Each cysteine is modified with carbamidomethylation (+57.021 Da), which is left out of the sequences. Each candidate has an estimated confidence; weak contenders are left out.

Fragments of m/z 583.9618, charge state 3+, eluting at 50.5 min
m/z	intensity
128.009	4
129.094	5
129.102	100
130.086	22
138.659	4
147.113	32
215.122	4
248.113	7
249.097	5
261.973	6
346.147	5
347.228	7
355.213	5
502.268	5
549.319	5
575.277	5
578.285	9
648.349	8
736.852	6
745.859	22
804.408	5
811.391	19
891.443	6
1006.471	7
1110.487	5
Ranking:
1. KMLENKDNETAESIK | very strong
Molecular formula: C72H124N20O28S
Calculated mass: 1748.8615 Da
Error: +1.2 ppm
Bonds covered: 8 of 14
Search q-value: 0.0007
Source protein: Uncharacterized protein (TRIADDRAFT_64372, B3SBY2)
Residues whose order the peaks leave open: L3-E4, N5-K6, N8-E9, T10-E12, S13-I14
Peak labels: y1-H2O 129.102; y1 147.113; y13++ 745.859; y1-NH3 130.086; y14++ 811.391; prec-NH3+++ 578.285; y6 648.349; y9 1006.471; y3 347.228; y8 891.443; b4 502.268; b3-H2O 355.213

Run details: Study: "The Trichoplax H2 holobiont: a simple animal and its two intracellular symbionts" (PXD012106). Taxon: Trichoplax sp. H2. Conditions of this sample: material: whole animals. Digestion enzyme: trypsin. MS2 spectra: HCD, acquired on Q Exactive.